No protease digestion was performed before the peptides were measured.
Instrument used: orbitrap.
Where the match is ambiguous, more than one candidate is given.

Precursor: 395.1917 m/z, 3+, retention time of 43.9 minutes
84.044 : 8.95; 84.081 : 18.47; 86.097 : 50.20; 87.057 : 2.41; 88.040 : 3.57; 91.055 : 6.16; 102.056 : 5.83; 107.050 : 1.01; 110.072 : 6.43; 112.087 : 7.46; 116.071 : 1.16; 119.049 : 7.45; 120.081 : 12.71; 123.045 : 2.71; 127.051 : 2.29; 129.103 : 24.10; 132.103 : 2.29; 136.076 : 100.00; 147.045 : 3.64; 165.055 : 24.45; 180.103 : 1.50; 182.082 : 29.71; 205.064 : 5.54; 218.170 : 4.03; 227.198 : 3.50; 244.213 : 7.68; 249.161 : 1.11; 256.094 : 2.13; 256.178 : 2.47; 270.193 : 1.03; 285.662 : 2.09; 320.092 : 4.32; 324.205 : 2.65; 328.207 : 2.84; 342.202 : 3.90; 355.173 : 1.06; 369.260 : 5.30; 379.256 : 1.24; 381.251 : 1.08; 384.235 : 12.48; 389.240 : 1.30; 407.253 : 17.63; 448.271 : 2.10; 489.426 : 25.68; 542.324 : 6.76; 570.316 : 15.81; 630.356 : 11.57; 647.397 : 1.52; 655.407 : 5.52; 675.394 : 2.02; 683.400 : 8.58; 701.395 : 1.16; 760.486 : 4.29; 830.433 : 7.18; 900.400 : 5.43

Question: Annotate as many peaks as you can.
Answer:
y1+ 182.082
b2+ 270.193
b3+ 407.253
b4+ 570.316
b4++ 285.662
b5+ 683.400
b5++ 342.202
b6+ 830.433
b3-H2O+ 389.240
a3+ 379.256
a4+ 542.324
a5+ 655.407
int(M[+15.9949]G) 205.064
int(M[+15.9949]GD) 320.092
imm. L/I 86.097
imm. D 88.040
imm. H 110.072
imm. R-NH3 112.087
imm. Y 136.076

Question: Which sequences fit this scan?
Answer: RLHYIM[+15.9949]GDY - very strong

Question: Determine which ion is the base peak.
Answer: Assignment for m/z 136.076: imm. Y, i.e. the immonium ion of tyrosine.

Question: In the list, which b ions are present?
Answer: b2, b3, b4, b5 and b6.